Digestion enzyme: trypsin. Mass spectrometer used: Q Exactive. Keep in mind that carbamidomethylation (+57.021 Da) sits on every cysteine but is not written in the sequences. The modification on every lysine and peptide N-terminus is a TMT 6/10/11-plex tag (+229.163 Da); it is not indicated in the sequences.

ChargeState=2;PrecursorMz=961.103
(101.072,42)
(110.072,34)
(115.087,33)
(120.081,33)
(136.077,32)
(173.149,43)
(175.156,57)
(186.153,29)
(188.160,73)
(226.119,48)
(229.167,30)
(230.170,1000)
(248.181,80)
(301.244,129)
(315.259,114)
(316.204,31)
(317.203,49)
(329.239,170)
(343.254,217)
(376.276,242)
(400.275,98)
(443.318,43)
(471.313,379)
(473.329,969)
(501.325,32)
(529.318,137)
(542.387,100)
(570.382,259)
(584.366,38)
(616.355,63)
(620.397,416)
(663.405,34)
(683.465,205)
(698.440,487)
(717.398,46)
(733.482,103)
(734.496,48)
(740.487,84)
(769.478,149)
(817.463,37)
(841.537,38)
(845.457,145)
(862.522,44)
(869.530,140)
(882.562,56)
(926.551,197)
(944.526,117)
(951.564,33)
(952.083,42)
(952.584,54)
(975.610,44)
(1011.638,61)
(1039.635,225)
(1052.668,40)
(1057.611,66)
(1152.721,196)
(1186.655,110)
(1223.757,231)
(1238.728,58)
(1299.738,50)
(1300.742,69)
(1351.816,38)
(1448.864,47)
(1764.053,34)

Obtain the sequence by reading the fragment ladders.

At charge 2+, a precursor m/z of 961.103 gives a neutral mass of 1920.191 Da.

y series (read from the C-terminus; start 19.018, water plus a proton):
y1 376.276: +357.258 = K(+229.16)
y2 473.329: +97.053 = P
y4 698.440: +225.111 = possibly P + Q
y5 769.478: +71.038 = A
y6 882.562: +113.084 = L/I
y8 1052.668: +170.106 = possibly A + V, or G + L/I
y? 1238.728: +186.060 = possibly W, or A + D, or E + G
y? 1351.816: +113.088 = L/I
From: last y ion; to: whole peptide (MH+); difference: 569.38 = a gap of unknown composition

We read the b series from the N-terminus, starting from a proton (1.007):
b1 343.254: +342.247 = L/I with the terminal +229.16
b2 471.313: +128.059 = Q
b3 570.382: +99.069 = V
b4 683.465: +113.083 = L/I
b5 740.487: +57.022 = G
b6 869.530: +129.043 = E
b7 926.551: +57.021 = G
b8 1039.635: +113.084 = L/I
b9 1152.721: +113.086 = L/I
b10 1223.757: +71.036 = A
b12 1448.864: +225.107 = possibly P + Q
Going from the last b ion to the whole peptide (MH+ minus water): 454.32 = possibly K(+229.16) + P

These steps get as far as LQVLGEGLLA{225.107}PK, leaving the gaps open. L = Leu or Ile.

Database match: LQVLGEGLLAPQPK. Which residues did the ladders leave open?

225.107 Da is PQ, whose residues add up to 225.111.
The peptide's calculated mass is 1920.181 Da.

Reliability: almost certain, 99%
Assigned peaks:
m/z 101.072: imm Q
m/z 226.119: int PQ
m/z 230.170: tag ion
m/z 315.259: a1
m/z 343.254: b1
m/z 376.276: y1
m/z 443.318: a2
m/z 471.313: b2
m/z 473.329: y2
m/z 542.387: a3
m/z 570.382: b3
m/z 584.366: y3-NH3
m/z 683.465: b4
m/z 698.440: y4
m/z 740.487: b5
m/z 769.478: y5
m/z 841.537: a6
m/z 869.530: b6
m/z 882.562: y6
m/z 926.551: b7
m/z 952.584: p-NH3 2+
m/z 1011.638: a8
m/z 1039.635: b8
m/z 1052.668: y8
m/z 1152.721: b9
m/z 1223.757: b10
m/z 1238.728: y10
m/z 1351.816: y11
m/z 1448.864: b12